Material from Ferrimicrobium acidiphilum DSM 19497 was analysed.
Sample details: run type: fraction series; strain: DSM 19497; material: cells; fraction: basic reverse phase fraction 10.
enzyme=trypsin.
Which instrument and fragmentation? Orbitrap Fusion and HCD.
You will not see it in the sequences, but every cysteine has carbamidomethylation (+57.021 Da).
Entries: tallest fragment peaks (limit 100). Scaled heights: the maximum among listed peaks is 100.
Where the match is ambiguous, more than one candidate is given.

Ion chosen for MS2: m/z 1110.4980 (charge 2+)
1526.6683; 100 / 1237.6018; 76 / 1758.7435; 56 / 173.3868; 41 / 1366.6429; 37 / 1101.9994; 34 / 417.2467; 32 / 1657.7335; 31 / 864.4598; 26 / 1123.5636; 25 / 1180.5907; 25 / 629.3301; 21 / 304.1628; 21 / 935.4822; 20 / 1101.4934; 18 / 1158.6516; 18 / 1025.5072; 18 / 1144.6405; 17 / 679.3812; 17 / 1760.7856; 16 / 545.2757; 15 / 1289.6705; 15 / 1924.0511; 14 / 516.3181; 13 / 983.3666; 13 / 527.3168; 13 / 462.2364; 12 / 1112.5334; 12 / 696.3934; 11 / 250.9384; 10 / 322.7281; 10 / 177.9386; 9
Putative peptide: YGLQTMCEGGGMANAYVIER
Probability correct: 99%
Elemental formula: C93H146N26O31S3 | Explained intensity: 70% | Bonds covered: 13 of 19 | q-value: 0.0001 | From protein: Beta-ketoadipyl-CoA thiolase (pcaF1, A0A0D8FWB8) | Location: 371-390 | Neutral mass: 2218.981 Da | Stretches of unproven order: Y1-Q4, G11-M12, N14-A15, E19-R20
Peak assignments: 304.1628 (y2), 417.2467 (y3), 516.3181 (y4), 679.3812 (y5), 864.4598 (y7), 935.4822 (y8), 1123.5636 (y10), 1180.5907 (y11), 1237.6018 (y12), 1366.6429 (y13), 1526.6683 (y14), 1657.7335 (y15), 1758.7435 (y16), 462.2364 (b4), 545.2757 (b5-H2O), 1101.4934 (p-H2O²⁺), 1101.9994 (p-NH3²⁺)